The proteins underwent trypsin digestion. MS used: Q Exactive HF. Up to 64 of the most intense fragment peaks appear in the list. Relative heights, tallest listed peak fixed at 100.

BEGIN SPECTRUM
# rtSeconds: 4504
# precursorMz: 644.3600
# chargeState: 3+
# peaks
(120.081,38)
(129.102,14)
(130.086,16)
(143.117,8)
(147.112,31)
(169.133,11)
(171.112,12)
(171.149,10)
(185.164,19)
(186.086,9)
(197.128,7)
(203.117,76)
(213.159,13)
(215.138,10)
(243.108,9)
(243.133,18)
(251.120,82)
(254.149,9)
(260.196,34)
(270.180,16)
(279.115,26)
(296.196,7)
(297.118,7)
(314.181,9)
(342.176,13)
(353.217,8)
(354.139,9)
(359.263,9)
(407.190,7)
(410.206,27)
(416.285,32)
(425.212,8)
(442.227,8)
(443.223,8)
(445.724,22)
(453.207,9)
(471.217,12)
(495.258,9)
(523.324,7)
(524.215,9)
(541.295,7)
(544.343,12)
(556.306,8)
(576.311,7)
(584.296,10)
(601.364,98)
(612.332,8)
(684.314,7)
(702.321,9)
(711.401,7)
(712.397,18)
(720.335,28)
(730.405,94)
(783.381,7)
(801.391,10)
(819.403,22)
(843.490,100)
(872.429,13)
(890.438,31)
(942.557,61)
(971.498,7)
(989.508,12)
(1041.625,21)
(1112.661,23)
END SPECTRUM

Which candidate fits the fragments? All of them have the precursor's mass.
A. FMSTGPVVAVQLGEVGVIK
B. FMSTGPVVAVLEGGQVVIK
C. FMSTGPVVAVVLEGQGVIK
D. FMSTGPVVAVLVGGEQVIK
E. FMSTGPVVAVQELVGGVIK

C, that is, FMSTGPVVAVVLEGQGVIK. Matched ions (b and y): 13 for A, 12 for B, 17 for C, 13 for D and 13 for E.

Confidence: confident, 99%
Peak identities: imm F = 120.081, y1-H2O = 129.102, y1-NH3 = 130.086, int VA-CO = 143.117, y1 = 147.112, int PV-CO = 169.133, int VA = 171.112, int VL-CO = 185.164, int GQ = 186.086, int PV = 197.128, int VL = 213.159, int LE-CO = 215.138, int GQG = 243.108, int LE = 243.133, a2 = 251.120, int GPV = 254.149, y2 = 260.196, int VVA = 270.180, b2 = 279.115, int PVV = 296.196, int GQGV = 342.176, int GPVV = 353.217, y3 = 359.263, y4 = 416.285, b5 = 524.215, y5 = 544.343, y6 = 601.364, b7-H2O = 702.321, y7-H2O = 712.397, b7 = 720.335, y7 = 730.405, b8-H2O = 801.391, b8 = 819.403, y8 = 843.490, b9-H2O = 872.429, b9 = 890.438, y9 = 942.557, b10-H2O = 971.498, b10 = 989.508, y10 = 1041.625, y11 = 1112.661